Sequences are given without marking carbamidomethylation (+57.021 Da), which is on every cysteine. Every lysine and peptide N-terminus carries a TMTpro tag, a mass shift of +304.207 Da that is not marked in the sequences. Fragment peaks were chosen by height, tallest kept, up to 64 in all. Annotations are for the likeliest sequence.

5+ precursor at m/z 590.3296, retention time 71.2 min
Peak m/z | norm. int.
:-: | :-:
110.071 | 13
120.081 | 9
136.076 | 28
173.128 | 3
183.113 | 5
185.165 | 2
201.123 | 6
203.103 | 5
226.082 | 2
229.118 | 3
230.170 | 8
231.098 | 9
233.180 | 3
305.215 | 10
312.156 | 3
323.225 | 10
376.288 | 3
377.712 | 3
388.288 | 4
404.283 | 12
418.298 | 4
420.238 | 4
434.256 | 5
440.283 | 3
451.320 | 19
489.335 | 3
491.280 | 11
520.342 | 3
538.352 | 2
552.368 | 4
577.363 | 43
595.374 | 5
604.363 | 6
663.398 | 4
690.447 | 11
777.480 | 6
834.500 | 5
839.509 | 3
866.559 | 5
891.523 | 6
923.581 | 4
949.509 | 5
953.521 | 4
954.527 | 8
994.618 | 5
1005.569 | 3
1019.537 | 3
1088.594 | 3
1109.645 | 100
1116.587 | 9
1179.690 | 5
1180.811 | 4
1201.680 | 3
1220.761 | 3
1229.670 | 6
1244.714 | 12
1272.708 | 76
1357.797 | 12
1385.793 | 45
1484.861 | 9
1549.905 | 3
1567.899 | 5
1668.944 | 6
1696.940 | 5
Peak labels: nothing assigned
Sequences that fit: no reliable match

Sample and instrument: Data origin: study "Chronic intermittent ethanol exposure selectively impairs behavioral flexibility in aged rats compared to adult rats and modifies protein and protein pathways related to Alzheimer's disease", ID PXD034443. The sample material stems from Rattus norvegicus. Proteins were digested with trypsin. Data were collected on Q Exactive HF.